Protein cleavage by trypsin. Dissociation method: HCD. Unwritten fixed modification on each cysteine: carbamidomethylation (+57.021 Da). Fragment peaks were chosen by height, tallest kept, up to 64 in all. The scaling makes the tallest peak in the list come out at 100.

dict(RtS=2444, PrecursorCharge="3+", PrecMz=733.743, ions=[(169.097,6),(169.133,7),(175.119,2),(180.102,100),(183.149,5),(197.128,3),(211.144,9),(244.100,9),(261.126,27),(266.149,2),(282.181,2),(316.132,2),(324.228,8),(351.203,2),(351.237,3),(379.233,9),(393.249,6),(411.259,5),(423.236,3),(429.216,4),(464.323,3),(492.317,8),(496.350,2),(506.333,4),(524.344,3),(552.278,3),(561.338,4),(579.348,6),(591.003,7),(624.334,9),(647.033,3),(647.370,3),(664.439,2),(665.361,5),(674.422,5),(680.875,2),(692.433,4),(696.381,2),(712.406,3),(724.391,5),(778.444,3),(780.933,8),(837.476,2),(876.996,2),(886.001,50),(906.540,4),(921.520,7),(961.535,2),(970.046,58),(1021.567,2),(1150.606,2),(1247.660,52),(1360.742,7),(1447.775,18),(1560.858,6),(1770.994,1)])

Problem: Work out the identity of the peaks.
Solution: 970.046: y17++, 1247.660: y10, 886.001: y15++, 261.126: b2, 1447.775: y12, 379.233: int. PAPL, 624.334: y10++, 211.144: int. PL, 324.228: int. PLL, 780.933: y13++, 492.317: int. PAPLL, 1360.742: y11, 921.520: y16++, 1560.858: y13, 169.097: int. PA, 579.348: int. PAPLLS, 183.149: int. PL-CO, 665.361: y5, 724.391: y12++, 411.259: int. PLLS, 906.540: y7, 429.216: b4, 423.236: y3, 647.370: y17+++ isotope, 778.444: y6, 197.128: b2-CH4SO, 552.278: y4, 524.344: int. PLLSL, 647.033: y17+++, 712.406: parent-CH4SO+++, 266.149: int. PAP, 316.132: int. M(+15.99)PA, 837.476: y14++, 1021.567: y8, 876.996: y15-H2O++, 175.119: y1, 1150.606: y9, 961.535: y17-NH3++, 282.181: int. APL, 680.875: y11++, 1770.994: y15

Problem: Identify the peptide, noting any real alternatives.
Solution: LM(+15.99)PAPLLSLPEDKILETFR
Conf.: confident, 99%